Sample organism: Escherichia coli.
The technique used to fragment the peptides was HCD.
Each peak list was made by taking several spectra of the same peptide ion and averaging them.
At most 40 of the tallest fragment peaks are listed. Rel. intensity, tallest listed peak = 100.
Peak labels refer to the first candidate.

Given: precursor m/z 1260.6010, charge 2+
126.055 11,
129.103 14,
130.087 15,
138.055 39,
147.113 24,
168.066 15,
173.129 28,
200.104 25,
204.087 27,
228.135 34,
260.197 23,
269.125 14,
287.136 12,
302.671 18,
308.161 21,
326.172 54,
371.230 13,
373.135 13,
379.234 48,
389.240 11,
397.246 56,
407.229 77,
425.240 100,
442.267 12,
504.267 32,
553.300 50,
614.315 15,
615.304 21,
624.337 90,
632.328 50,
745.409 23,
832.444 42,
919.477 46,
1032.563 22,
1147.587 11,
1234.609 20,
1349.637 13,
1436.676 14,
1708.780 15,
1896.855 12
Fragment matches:
| m/z | ion |
|---|---|
| 147.113 | y1+ |
| 260.197 | y2+ |
| 389.240 | y3+ |
| 504.267 | y4+ |
| 632.328 | y5+ |
| 745.409 | y6+ |
| 832.444 | y7+ |
| 919.477 | y8+ |
| 1032.563 | y9+ |
| 1147.587 | y10+ |
| 1234.609 | y11+ |
| 1349.637 | y12+ |
| 1436.676 | y13+ |
| 1708.780 | y16+ |
| 1896.855 | y18+ |
| 326.172 | b3+ |
| 425.240 | b4+ |
| 553.300 | b5+ |
| 624.337 | b6+ |
| 129.103 | y1-H2O+ |
| 130.087 | y1-NH3+ |
| 371.230 | y3-H2O+ |
| 614.315 | y5-H2O+ |
| 615.304 | y5-NH3+ |
| 308.161 | b3-H2O+ |
| 407.229 | b4-H2O+ |
| 397.246 | a4+ |
| 200.104 | QA internal |
| 228.135 | VQ internal |
| 269.125 | QAS-H2O internal |
| 287.136 | QAS internal |
| 373.135 | QDE internal |
| 442.267 | LTVQ internal |
First choice: E(pyro)LTVQASTGTNSDSDLSSIQDEIK (prob. 99%)
Mods: cyclisation to pyroglutamate on E1 | Molecular formula: C103H170N28O45 | Theoretical neutral mass: 2519.1875 Da | Explained intensity: 84%